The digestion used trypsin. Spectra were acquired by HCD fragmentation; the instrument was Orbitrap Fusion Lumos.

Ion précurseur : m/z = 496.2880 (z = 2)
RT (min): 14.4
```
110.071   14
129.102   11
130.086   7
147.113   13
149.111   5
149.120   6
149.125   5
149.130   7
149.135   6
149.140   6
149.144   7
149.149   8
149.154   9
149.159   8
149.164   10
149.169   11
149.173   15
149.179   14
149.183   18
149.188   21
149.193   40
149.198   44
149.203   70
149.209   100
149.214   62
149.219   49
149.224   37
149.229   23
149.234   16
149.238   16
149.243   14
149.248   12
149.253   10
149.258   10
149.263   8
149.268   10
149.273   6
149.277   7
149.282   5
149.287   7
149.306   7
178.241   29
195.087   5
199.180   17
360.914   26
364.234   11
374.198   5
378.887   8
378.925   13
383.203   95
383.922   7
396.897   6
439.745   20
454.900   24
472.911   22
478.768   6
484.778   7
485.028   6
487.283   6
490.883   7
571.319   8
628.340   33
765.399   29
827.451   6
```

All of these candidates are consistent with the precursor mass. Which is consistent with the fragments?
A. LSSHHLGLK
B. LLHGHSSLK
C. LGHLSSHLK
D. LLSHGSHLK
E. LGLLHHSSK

Answer: B
Matched b and y fragment ions: 2 for A, 7 for B, 3 for C, 4 for D and 2 for E.

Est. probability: 99%
Peak labels: 110.071 (imm(H)), 129.102 (y1-18), 130.086 (y1-17), 147.113 (y1), 199.180 (a2), 364.234 (b3), 374.198 (y7-18^2+), 383.203 (y7^2+), 439.745 (y8^2+), 487.283 (p-18^2+), 571.319 (y5), 628.340 (y6), 765.399 (y7), 827.451 (b8-18)